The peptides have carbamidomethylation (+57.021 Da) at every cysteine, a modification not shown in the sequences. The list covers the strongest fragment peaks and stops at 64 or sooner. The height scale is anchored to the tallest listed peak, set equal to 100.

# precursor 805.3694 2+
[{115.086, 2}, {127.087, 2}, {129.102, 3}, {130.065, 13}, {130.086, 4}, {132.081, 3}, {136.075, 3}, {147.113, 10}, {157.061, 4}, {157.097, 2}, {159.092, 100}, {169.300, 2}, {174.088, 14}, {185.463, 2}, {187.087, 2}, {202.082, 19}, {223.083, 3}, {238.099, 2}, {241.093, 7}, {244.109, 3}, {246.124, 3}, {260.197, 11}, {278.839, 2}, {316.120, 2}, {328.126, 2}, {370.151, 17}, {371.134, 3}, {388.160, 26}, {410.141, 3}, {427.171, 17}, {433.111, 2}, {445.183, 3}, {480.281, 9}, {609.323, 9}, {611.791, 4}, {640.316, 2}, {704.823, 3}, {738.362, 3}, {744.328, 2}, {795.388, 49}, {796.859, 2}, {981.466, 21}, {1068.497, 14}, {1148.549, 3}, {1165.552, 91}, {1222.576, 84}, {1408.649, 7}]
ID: NSWGPSWGEEGYIK 99%
Cleavages seen: 11 of 13
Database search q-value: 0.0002
From protein: Cathepsin L (NEMVEDRAFT_v1g181181, A7RRL9)
Residues: 298-311
Species: Nematostella vectensis
Order not fixed by the main ion series: N1-S2, G11-Y12
Fragment matches: y1-H2O 129.10 | y1-NH3 130.09 | Y immonium 136.08 | y1 147.11 | W immonium 159.09 | a2 174.09 | b2 202.08 | int. WG 244.11 | y2 260.20 | b3-H2O 370.15 | b3-NH3 371.13 | b3 388.16 | b4-H2O 427.17 | b4 445.18 | y4 480.28 | y5 609.32 | y11++ 611.79 | y12++ 704.82 | y6 738.36 | y7 795.39 | p-NH3++ 796.86 | y8 981.47 | y9 1068.50 | y10 1165.55 | y11 1222.58 | y12 1408.65

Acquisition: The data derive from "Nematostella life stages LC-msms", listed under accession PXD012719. Species: Nematostella vectensis. Proteolysis was carried out with trypsin. MS/MS acquired on Q Exactive. Fragments with a clear isotope pattern were recalculated as singly charged ions.